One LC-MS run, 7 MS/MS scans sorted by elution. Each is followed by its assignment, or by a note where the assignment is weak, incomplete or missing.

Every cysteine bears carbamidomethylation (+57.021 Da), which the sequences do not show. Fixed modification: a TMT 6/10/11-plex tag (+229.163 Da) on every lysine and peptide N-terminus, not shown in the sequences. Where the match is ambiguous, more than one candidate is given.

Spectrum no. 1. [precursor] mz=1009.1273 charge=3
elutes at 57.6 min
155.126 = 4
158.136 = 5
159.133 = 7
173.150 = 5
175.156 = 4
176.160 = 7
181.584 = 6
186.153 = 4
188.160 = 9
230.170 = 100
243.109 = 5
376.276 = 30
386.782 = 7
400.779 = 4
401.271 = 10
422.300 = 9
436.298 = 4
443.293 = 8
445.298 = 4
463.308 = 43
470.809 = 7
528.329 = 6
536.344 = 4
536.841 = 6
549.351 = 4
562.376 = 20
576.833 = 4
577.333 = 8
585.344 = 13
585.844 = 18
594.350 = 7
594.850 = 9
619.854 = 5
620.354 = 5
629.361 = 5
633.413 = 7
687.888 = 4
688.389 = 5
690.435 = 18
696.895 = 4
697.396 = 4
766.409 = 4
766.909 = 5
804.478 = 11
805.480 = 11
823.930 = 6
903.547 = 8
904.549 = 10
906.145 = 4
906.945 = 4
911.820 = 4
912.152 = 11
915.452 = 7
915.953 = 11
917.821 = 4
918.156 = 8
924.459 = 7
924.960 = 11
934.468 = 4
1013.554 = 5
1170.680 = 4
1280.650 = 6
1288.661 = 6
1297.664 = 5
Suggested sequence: GRKAS(+79.97)NDSY(+79.97)ENS(+79.97)DVNGAVSK (prob. 0.35); alternatively GRKAS(+79.97)NDS(+79.97)YENS(+79.97)DVNGAVSK (prob. 0.30); alternatively GRKAS(+79.97)NDS(+79.97)Y(+79.97)ENSDVNGAVSK (prob. 0.25); alternatively GRKASNDS(+79.97)Y(+79.97)ENS(+79.97)DVNGAVSK (prob. 0.05)
Measured neutral mass: 3024.360 Da
What each peak is (best match):
ion	m/z
whole tag	230.170
int. NGA	243.109
y1	376.276
b3²⁺	400.779
b4²⁺	436.298
b2	443.293
y2-H2O	445.298
y2	463.308
b5-H3PO4²⁺	470.809
y3	562.376
b7-H3PO4²⁺	585.344
b7-H3PO4²⁺ M+1	585.844
y4	633.413
y5	690.435
y6	804.478
y6 M+1	805.480
y7	903.547

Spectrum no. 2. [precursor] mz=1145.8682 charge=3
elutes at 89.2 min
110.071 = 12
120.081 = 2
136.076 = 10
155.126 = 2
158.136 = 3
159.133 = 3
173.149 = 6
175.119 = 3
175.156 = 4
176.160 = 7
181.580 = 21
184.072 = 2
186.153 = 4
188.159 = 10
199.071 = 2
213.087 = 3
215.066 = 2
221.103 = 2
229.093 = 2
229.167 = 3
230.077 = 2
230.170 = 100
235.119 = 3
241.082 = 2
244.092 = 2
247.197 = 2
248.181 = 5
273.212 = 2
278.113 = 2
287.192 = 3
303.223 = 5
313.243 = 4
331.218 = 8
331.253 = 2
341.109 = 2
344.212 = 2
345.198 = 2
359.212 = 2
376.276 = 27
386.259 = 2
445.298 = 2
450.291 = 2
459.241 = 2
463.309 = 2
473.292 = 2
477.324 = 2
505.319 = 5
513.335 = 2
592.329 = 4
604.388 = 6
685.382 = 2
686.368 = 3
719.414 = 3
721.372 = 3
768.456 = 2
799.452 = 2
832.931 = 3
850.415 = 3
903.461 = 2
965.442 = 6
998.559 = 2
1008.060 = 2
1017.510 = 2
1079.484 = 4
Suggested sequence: TFNEEDNIKDTYNNYNS(+79.97)DDVEK picked at isotope +1 (prob. 0.90)
PTMs: phosphorylation on S17 | Bonds covered: 11 of 21 | Measured neutral mass: 3434.583 Da (M+1 peak) | Order not fixed by the main ion series: F2-N3, I8-D10, T11-D18
What each peak is:
ion	m/z
immonium F	120.081
immonium Y	136.076
whole tag	230.170
a1	303.223
b1	331.218
y1	376.276
a2	450.291
y2	505.319
b3	592.329
y3	604.388
y4	719.414
b4	721.372
b10²⁺	832.931
b5	850.415
y6-H3PO4	903.461
b6	965.442
y7-H3PO4	1017.510
b7	1079.484

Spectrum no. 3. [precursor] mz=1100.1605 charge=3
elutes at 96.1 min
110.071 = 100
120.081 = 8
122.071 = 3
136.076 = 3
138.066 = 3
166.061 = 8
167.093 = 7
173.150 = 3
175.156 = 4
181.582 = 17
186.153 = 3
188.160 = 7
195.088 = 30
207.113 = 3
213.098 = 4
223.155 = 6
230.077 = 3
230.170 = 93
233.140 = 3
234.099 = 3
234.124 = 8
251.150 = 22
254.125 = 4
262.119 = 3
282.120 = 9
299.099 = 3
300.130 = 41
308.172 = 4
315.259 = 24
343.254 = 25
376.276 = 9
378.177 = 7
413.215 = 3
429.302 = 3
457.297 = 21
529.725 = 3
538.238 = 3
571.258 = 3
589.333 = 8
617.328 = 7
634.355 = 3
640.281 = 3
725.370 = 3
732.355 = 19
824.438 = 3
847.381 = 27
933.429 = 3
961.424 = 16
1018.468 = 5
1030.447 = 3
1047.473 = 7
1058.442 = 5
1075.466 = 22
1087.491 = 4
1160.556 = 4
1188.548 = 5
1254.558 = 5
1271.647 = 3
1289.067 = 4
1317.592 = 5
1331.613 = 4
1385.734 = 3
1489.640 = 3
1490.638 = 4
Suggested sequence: INCDDNNLEGDSFNVANRNDS(+79.97)IVLHGS (prob. 0.60); alternatively INCDDNNLEGDS(+79.97)FNVANRNDSIVLHGS (prob. 0.25)
Measured neutral mass: 3297.460 Da
What each peak is (best match):
ion	m/z
immonium H	110.071
immonium F	120.081
int. HG-CO	167.093
int. HG	195.088
y4²⁺	207.113
int. LH-CO	223.155
int. DN	230.077
whole tag	230.170
int. FN-CO	234.124
int. LH	251.150
int. FN	262.119
y3-H2O	282.120
y3	300.130
int. LHG	308.172
a1	315.259
b1	343.254
y4	413.215
a2	429.302
b2	457.297
a3	589.333
b3	617.328
b4	732.355
b5	847.381
a6	933.429
b6	961.424
a7	1047.473
b7-NH3	1058.442
b7	1075.466
a8	1160.556
b8	1188.548
b9	1317.592
b11	1489.640
b11 M+1	1490.638

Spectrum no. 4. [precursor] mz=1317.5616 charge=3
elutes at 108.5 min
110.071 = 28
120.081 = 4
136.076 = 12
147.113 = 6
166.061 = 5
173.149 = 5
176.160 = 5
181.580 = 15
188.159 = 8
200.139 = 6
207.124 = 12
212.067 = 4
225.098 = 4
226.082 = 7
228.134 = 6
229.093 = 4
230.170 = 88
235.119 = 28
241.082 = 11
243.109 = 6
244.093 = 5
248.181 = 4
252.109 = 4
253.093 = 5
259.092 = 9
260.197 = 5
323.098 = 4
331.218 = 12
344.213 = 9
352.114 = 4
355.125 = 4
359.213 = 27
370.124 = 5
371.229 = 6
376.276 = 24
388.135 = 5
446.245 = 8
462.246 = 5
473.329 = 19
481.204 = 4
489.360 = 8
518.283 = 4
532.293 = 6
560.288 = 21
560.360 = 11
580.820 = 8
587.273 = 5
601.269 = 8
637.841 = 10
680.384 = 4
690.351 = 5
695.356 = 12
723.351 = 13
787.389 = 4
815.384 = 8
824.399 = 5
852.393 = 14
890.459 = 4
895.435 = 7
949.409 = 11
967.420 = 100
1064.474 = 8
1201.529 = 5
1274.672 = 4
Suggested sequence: NNNNEIY(+79.97)SDTCSNN(+0.98)NFYNDEHDISNYLK (prob. 0.10); alternatively NNNNEIY(+79.97)SDTCSNNN(+0.98)FYNDEHDISNYLK (prob. 0.10); alternatively NNNNEIY(+79.97)SDTCSN(+0.98)NNFYNDEHDISNYLK (prob. 0.10); alternatively NNNNEIY(+79.97)SDTCSNNNFYN(+0.98)DEHDISNYLK (prob. 0.05); alternatively other (prob. 0.65)
Measured neutral mass: 3949.663 Da
What each peak is (best match):
ion	m/z
immonium H	110.071
immonium F	120.081
immonium Y	136.076
whole tag	230.170
b1	344.213
y1	376.276
y2	489.360
y7-H2O²⁺	532.293
y10-NH3²⁺	723.351
a5	787.389
b5	815.384

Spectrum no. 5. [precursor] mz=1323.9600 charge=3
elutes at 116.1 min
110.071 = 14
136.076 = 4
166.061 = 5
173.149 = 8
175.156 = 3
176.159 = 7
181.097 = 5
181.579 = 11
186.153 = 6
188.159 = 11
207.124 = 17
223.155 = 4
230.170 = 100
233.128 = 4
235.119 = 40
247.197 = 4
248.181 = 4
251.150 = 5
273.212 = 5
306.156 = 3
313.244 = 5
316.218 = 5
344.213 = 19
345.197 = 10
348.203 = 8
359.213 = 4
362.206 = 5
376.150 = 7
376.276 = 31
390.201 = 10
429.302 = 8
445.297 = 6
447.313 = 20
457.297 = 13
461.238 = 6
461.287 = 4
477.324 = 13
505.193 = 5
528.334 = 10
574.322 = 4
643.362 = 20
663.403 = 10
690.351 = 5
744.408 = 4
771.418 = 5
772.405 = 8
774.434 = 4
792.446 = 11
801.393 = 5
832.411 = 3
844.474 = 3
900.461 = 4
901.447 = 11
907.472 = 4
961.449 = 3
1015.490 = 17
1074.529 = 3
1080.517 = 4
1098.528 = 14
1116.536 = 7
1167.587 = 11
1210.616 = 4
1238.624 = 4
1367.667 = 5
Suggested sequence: NLAN(+0.98)EENT(+79.97)PTAPHLIENQYAAEAPYDEWTK picked at isotope +1 (prob. 0.90)
PTMs: deamidation on N4 and phosphorylation on T8 | Bonds covered: 15 of 29 | Measured neutral mass: 3968.858 Da (M+1 peak) | Order not fixed by the main ion series: T8-A21, P24-Y25
What each peak is:
ion	m/z
immonium H	110.071
immonium Y	136.076
whole tag	230.170
int. APH	306.156
a1	316.218
b1	344.213
int. PHL	348.203
int. PYD	376.150
y1	376.276
a2	429.302
b2	457.297
int. PHLI	461.287
y2	477.324
int. PYDE	505.193
b3	528.334
b4	643.362
y3	663.403
a5	744.408
b5	772.405
y4-H2O	774.434
y4	792.446
b13-H3PO4²⁺	801.393
b6	901.447
y5	907.472
b7	1015.490
b8-H3PO4	1098.528
y7	1167.587
y8	1238.624
y9	1367.667

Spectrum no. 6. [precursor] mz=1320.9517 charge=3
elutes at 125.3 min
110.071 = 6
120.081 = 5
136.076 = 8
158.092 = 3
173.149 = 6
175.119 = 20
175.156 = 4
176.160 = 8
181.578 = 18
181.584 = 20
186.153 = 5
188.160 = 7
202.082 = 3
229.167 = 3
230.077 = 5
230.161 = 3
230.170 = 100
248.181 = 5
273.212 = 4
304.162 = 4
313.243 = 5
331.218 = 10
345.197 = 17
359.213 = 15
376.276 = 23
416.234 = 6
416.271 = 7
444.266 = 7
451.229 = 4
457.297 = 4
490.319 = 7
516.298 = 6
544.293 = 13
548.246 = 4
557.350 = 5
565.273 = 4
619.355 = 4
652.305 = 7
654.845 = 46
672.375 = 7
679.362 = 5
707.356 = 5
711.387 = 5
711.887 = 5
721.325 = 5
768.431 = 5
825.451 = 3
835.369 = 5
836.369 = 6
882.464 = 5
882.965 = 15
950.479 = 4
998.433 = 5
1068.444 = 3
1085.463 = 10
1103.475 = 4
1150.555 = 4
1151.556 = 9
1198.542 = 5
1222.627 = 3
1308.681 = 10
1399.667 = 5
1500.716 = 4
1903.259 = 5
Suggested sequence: EGQYKEDILNDEQNNNTSLLSYNS(+79.97)SNFER picked at isotope +1 (prob. 0.90); alternatively EGQYKEDILNDEQNNNTSLLSYNSS(+79.97)NFER picked at isotope +1 (prob. 0.05)
PTMs: phosphorylation on S24 | Bonds covered: 12 of 28 | Measured neutral mass: 3959.833 Da (M+1 peak) | Order not fixed by the main ion series: K5-D7, L9-D11, E12-S24
What each peak is (best match):
ion	m/z
immonium F	120.081
immonium Y	136.076
y1-NH3	158.092
y1	175.119
whole tag	230.170
y2	304.162
a1	331.218
b1	359.213
b2	416.234
y3	451.229
a3	516.298
b3	544.293
y4-NH3	548.246
y4	565.273
y5	652.305
b7²⁺	654.845
a4	679.362
b4	707.356
b8²⁺	711.387
b8²⁺ M+1	711.887
y6-H3PO4	721.325
y7-H3PO4	835.369
y7-H3PO4 M+1	836.369
b11²⁺	882.464
b11²⁺ M+1	882.965
y8-H3PO4	998.433
y9-H3PO4	1085.463
y10-H3PO4	1198.542
b7	1308.681

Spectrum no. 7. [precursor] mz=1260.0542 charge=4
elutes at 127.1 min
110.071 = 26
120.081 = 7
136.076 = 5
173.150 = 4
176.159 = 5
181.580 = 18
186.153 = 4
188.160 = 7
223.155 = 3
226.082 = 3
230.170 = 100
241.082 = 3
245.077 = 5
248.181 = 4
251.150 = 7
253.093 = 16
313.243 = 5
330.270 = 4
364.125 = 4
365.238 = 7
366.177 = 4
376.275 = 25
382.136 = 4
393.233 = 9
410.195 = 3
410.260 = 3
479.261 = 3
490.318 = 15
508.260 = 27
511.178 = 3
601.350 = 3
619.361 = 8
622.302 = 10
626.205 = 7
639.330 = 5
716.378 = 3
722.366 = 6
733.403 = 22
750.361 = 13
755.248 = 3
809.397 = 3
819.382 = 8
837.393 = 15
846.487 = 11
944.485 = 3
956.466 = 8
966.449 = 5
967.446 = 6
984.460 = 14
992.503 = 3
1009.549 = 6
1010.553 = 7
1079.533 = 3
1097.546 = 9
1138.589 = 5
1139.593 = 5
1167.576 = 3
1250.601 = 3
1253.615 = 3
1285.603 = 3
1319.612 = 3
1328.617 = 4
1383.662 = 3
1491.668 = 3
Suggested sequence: YDNQSFLS(+79.97)TGS(+79.97)DKYGEQENS(+79.97)VLLHDEEDEYINENK (prob. 0.15); alternatively YDNQSFLS(+79.97)T(+79.97)GSDKYGEQENS(+79.97)VLLHDEEDEYINENK (prob. 0.15); alternatively YDNQSFLS(+79.97)T(+79.97)GS(+79.97)DKYGEQENSVLLHDEEDEYINENK (prob. 0.10); alternatively YDNQSFLSTGS(+79.97)DKY(+79.97)GEQENS(+79.97)VLLHDEEDEYINENK (prob. 0.10); alternatively other (prob. 0.50)
Measured neutral mass: 5036.188 Da
What each peak is (best match):
ion	m/z
immonium H	110.071
immonium F	120.081
immonium Y	136.076
int. LH-CO	223.155
whole tag	230.170
int. DE	245.077
int. LH	251.150
int. HD	253.093
int. LS(+79.97)T-H2O	364.125
a1	365.238
int. LHD	366.177
y1	376.275
int. LS(+79.97)T	382.136
b1	393.233
int. LLHD	479.261
y2	490.318
b2	508.260
int. HDEE	511.178
y3-H2O	601.350
y3	619.361
b3	622.302
y4-NH3	716.378
a4	722.366
y4	733.403
b4	750.361
a5	809.397
b5-H2O	819.382
b5	837.393
y5	846.487
a6	956.466
b6-H2O	966.449
b6-H2O M+1	967.446
b6	984.460
y6	1009.549
y6 M+1	1010.553
b7-H2O	1079.533
b7	1097.546
y7	1138.589
y7 M+1	1139.593
y8	1253.615

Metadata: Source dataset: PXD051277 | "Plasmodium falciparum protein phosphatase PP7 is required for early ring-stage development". Taxonomy: Plasmodium falciparum 3D7. Experimental condition: strain: 3D7 DiCre PP7-HA:loxP; material: schizonts (saponin-lysed parasite pellet); medium: RPMI 1640 with Albumax II in human erythrocytes; extract: SMOAC phosphopeptide enrichment, basic reversed-phase fractionation; tmt channels: vehicle (DMSO) vs rapamycin-induced PP7 disruption, 5 each; fraction: fraction 4. Protease used: trypsin. MS2 spectra: HCD, acquired on Orbitrap Eclipse.